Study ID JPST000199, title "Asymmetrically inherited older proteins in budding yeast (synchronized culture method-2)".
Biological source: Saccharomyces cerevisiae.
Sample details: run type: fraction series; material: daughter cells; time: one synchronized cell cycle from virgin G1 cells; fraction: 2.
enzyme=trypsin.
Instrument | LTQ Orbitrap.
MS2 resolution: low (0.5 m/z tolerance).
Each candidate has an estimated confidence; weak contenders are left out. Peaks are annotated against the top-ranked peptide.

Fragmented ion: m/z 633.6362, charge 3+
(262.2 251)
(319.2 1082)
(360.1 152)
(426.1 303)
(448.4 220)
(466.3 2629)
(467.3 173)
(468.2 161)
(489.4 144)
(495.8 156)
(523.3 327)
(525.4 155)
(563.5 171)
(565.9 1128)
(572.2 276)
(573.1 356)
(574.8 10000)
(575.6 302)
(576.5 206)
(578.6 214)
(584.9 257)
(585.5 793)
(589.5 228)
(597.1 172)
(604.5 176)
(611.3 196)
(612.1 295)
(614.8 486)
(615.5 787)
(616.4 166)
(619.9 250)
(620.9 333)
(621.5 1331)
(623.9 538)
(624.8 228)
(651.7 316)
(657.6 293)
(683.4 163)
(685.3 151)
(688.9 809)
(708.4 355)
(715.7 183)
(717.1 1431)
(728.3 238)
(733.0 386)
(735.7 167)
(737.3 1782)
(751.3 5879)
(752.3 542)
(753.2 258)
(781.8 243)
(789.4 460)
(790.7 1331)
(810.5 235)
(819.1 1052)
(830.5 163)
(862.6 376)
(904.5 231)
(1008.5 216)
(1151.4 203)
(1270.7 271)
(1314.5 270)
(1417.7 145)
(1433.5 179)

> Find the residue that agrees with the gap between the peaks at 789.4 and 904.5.
The gap equals 115.1 and corresponds to aspartate (D), which has a residue mass of 115.0.

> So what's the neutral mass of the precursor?
Mass (neutral) 1897.887 Da, computed as (m/z − 1.00728) × 3.

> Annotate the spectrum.
mz,ion
426.1,b3
523.3,b4
565.9,y10-H2O^2
574.8,y10^2
585.5,y5
688.9,y12^2
737.3,y13^2
751.3,b6
752.3,b6+i
789.4,y7
819.1,y14^2
904.5,y8
1314.5,b11

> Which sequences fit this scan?
FDYPPMPFDGFLFGSR[+6.0201] (confident)

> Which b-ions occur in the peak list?
b3, b4, b6 and b11.

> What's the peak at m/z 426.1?
The peak at m/z 426.1 is the ion b3, which here means the first 3 residues (FDY), charge 1+.

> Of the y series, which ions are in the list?
y5, y7, y8, y10, y12, y13 and y14.

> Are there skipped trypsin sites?
Count: 0.